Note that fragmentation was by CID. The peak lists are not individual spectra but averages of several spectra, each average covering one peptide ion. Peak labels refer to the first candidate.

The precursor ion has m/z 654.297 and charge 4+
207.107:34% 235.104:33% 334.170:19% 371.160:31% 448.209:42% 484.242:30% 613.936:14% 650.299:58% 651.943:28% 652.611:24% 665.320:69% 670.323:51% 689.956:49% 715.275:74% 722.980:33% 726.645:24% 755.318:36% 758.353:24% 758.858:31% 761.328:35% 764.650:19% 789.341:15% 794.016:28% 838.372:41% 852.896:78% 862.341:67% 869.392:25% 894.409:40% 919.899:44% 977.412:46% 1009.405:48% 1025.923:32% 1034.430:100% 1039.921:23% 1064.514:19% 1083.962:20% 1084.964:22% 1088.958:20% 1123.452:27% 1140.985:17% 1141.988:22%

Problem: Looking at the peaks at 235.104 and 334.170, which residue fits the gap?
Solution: Gap of 99.066 observed, consistent with residue mass 99.068 for valine (V).

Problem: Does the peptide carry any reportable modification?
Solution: Yes, list carbamidomethylation on C9.

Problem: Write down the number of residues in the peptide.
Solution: Peptide length = 21 residues.

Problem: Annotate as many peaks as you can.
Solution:
371.160: y3+ +NTH
484.242: y4+ +L
670.323: y5+ +W
894.409: y7+ +SH
1064.514: y9+ +GI
665.320: y11++ +HQ
758.353: y12++ +W
838.372: y13++ +C[+57.0215]
919.899: y14++ +Y
977.412: y15++ +D
651.943: y15+++
1034.430: y16++ +N
689.956: y16+++
1083.962: y17++ +V
722.980: y17+++
1140.985: y18++ +N
794.016: y19+++ +V
235.104: b2+ +AY
334.170: b3+ +V
448.209: b4+ +N
1025.923: y16-NH3++
207.107: a2+
758.858: y12++ iso1

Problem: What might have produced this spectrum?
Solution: AYVNVNDYC[+57.0215]WHQGISHWLNTH
Posterior probability: 0.99

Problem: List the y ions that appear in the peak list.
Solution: y3, y4, y5, y7, y9, y11, y12, y13, y14, y15, y16, y17, y18 and y19.

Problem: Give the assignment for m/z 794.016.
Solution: m/z 794.016 corresponds to y19+++, i.e. the last 19 residues (VNVNDYCWHQGISHWLNTH), charge 3+.

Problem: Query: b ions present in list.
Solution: b2, b3 and b4.